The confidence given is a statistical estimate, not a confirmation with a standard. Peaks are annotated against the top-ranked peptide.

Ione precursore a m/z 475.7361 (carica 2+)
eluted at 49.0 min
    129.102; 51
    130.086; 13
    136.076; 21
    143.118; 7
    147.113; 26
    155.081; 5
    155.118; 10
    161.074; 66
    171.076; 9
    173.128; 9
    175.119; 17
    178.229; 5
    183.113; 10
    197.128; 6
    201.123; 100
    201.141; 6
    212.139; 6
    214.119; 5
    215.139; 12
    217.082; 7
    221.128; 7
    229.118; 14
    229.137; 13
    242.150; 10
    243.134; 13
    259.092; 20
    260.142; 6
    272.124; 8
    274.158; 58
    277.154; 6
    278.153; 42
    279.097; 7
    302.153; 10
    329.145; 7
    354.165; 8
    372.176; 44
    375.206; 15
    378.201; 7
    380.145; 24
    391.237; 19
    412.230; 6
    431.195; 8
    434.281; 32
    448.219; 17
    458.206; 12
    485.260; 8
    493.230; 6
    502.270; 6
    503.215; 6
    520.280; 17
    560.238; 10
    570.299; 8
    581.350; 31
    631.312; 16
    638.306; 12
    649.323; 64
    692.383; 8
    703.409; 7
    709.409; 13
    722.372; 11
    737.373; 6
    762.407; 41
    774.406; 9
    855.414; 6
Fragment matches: y1 147.113, y2 278.153, y3 391.237, y4 520.280, y5 649.323, y6 762.407, b2 302.153, b3 431.195, b4 560.238, y1-H2O 129.102, y1-NH3 130.086, y2-H2O 260.142, y4-H2O 502.270, y5-H2O 631.312, a1 161.074, a2 274.158, int. LEE-H2O 354.165, int. LEE 372.176, int. LEEI 485.260, int. EEIM 503.215
Call: [+57.0215]-MLEEIMK, probability 0.85; or another sequence or form, probability 0.15
PTMs: carbamidomethylation on the N-terminus
Monoisotopic mass: 949.4613 Da
Precursor error: -3.8 ppm
Explained intensity: 48%
Bond coverage: 6 of 6
Protein: Fibrinogen gamma chain (FGG, P02679)
Location: 115-121
Observed mass: 949.458 Da

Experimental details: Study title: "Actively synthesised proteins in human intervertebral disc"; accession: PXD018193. The sample material stems from Homo sapiens. Recorded for this sample: material: annulus fibrosus; treatment: ex vivo explant culture with heavy arginine and lysine in hypoxia (1% oxygen); time: 7 days; medium: arginine- and lysine-free alpha-MEM with 10% dialysed FBS, Arg6 and Lys4. Cleavage enzyme: trypsin. Spectra from Orbitrap Fusion Lumos, fragmentation method HCD.